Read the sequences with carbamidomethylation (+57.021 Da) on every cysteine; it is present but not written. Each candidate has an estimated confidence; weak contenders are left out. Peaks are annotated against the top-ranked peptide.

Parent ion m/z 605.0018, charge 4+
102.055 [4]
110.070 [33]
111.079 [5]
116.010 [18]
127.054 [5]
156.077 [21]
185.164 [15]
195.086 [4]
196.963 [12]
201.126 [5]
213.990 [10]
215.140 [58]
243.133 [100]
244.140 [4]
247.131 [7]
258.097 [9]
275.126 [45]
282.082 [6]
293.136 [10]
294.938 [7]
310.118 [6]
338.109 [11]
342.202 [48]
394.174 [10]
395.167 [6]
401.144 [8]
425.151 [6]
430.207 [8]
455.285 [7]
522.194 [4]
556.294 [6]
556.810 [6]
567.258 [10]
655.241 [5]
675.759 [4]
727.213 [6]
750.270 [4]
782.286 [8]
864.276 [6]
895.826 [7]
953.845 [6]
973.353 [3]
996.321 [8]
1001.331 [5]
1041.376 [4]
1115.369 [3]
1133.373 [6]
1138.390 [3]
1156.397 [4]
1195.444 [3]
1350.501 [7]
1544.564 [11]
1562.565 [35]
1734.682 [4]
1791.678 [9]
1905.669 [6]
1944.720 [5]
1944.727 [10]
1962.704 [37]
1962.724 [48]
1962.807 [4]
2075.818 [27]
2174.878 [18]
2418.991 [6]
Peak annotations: imm E = 102.055, imm H = 110.070, y1 = 156.077, internal GH = 195.086, a2 = 215.140, b2 = 243.133, y2-H2O = 275.126, y2 = 293.136, b3 = 342.202, b4 = 455.285, internal PDGHD = 522.194, y4 = 567.258, y11²⁺ = 675.759, y16²⁺ = 895.826, y18-NH3²⁺ = 973.353, y8 = 1041.376, y9-H2O = 1138.390, y9 = 1156.397, y11 = 1350.501, y13-H2O = 1544.564, y13 = 1562.565, y17 = 1905.669, y18-H2O = 1944.720, y18 = 1962.704, y19 = 2075.818, y20 = 2174.878
Sequence: LEVIGN(deam)GGNPDGHDDEDDHHHH [moderate, 75%]; LEVIGNGGNPDGHDDEDDHHHH at M+1 [very low, 20%]
Neutral mass: 2415.978 Da

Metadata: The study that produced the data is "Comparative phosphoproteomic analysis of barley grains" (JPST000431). Experimental condition: organism: Hordeum vulgare; material: seed embryo; extract: phosphopeptide enrichment (HAMMOC). The proteins had been digested by trypsin. The mass spectrometer was TripleTOF 5600.